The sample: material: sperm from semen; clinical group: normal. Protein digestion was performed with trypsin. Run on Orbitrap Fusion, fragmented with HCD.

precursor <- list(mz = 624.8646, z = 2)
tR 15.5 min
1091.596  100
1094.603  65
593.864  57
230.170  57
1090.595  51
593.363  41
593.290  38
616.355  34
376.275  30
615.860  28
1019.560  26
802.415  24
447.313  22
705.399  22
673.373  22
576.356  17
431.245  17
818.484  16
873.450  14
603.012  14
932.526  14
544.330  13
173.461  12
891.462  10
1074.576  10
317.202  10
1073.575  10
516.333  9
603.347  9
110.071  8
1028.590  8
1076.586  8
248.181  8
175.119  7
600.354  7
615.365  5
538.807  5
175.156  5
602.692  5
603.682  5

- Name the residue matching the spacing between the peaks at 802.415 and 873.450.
  That is a gap of 71.035, so it matches alanine (A) (residue mass 71.037).

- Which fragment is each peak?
  376.275: y_1+ +K(+229.16), 447.313: y_2+ +A, 576.356: y_3+ +E, 705.399: y_4+ +E, 818.484: y_5+ +L, 431.245: b_2+ +(+229.16)-NS, 544.330: b_3+ +L, 673.373: b_4+ +E, 802.415: b_5+ +E, 873.450: b_6+ +A, 516.333: a_3+, 615.860: parent-H2O++, 616.355: parent-NH3++, 230.170: tag ion

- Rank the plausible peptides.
  (+229.16)-NSLEEAK(+229.16) (fairly confident, 85%); or (+229.16)-SNLEEAK(+229.16) (doubtful, 10%)
Two adjacent residues could be the other way round.

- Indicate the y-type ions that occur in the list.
  y1, y2, y3, y4 and y5.

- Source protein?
  Polyamine-modulated factor 1-binding protein 1 (PMFBP1, Q8TBY8), residues 470 to 476.

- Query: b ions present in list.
  b2, b3, b4, b5 and b6.